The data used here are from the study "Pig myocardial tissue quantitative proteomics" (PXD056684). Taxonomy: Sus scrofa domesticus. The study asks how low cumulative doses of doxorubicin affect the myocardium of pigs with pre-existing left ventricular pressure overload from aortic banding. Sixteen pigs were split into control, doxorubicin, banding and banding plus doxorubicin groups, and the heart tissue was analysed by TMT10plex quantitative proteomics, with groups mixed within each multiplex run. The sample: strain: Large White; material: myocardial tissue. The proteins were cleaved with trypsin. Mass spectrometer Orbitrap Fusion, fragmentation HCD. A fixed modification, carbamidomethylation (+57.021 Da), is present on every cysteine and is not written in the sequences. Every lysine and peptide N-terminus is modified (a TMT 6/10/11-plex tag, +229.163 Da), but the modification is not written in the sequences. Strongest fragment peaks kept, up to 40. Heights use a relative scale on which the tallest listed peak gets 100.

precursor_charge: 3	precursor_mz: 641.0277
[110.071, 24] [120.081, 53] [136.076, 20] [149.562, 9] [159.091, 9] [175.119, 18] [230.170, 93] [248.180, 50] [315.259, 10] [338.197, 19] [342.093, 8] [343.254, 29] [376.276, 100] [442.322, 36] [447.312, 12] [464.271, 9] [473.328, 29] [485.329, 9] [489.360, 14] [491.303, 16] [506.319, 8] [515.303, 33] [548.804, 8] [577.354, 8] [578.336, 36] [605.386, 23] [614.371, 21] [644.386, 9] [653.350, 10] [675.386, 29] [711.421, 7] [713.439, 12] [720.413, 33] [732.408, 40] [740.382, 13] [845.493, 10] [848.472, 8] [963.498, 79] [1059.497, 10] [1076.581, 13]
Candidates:
- LVYDQDLLGPSDK - 99%
Modified residues: only the fixed ones
Calculated monoisotopic mass: 1920.0610 Da
Share of listed intensity explained: 62%
Cleavages seen: 12 of 12
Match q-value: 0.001
Observed mass: 1920.061 Da
Residues whose order the peaks leave open: none
Ions assigned: {"376.276": "y1", "491.303": "y2", "578.336": "y3", "675.386": "y4", "338.197": "y4++", "732.408": "y5", "845.493": "y6", "740.382": "y11++", "343.254": "b1", "442.322": "b2", "605.386": "b3", "720.413": "b4", "848.472": "b5", "963.498": "b6", "1076.581": "b7", "315.259": "a1", "136.076": "immonium Y", "230.170": "cleaved tag"}